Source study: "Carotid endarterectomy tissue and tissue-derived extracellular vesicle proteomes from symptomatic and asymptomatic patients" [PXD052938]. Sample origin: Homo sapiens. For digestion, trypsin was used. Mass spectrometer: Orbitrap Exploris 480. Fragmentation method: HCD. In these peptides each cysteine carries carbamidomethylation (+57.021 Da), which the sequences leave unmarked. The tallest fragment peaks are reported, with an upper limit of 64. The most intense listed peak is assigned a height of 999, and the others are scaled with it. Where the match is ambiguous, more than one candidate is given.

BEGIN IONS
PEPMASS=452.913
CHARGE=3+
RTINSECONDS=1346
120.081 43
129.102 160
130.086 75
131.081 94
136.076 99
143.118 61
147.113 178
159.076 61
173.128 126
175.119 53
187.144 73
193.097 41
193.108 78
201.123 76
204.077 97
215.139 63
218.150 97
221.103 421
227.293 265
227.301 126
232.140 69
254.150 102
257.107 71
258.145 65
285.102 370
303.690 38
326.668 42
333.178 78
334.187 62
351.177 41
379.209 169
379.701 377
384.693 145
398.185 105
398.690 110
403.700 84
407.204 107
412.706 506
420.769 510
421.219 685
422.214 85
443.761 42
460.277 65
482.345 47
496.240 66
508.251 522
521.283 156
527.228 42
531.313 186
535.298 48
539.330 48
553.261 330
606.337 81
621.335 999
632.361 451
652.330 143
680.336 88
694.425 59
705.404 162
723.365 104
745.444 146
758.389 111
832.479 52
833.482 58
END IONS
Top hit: VNHAVLAVGYGEK (almost certain)
Formula: C61H97N17O18 | Theoretical neutral mass: 1355.7197 Da | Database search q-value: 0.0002 | Protein's organism: Homo sapiens | Neutral mass: 1355.717 Da | Stretches of unproven order: V1-H3, G11-E12
Explained peaks: 129.102 y(1)-18, 130.086 y(1)-17, 136.076 imm. Y, 147.113 y(1), 258.145 y(2)-18, 326.668 y(6)^2, 333.178 y(3), 351.177 b(3), 422.214 b(4), 496.240 y(4), 521.283 b(5), 553.261 y(5), 652.330 y(6), 705.404 b(7), 723.365 y(7)